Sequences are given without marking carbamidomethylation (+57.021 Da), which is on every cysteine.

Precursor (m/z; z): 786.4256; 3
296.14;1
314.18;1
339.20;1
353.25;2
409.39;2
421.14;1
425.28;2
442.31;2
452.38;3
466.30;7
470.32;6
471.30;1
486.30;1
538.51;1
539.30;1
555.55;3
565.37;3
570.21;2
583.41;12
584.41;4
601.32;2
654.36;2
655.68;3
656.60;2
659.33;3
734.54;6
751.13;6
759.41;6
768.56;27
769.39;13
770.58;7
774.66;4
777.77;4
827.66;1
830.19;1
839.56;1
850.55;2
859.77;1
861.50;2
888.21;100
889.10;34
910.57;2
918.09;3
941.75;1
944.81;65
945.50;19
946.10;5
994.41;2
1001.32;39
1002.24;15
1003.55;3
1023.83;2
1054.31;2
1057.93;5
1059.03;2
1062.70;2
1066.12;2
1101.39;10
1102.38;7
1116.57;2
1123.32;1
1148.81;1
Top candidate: GVSLLLPSDVVIADKFAPDAN(deam)SK (75%)
Marked peaks: 452.38 (b5-H2O), 470.32 (b5), 471.30 (b5 13C), 565.37 (b6-H2O), 583.41 (b6), 584.41 (b6 13C), 734.54 (y21³⁺), 888.21 (y17²⁺), 944.81 (y18²⁺), 1001.32 (y19²⁺), 1101.39 (y21²⁺)

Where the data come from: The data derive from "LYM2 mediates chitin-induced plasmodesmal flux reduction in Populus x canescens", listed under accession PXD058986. The specimen is from Populus tremula x Populus alba. Sample details: strain: INRA 717-1B4; material: leaf; extract: chitin bead affinity pull-down, SDS-PAGE gel slice in-gel tryptic digest. The enzyme used for digestion was trypsin. The peptides were measured on LTQ Orbitrap Velos. Fragments were measured at unit resolution, so match them within 0.5 m/z.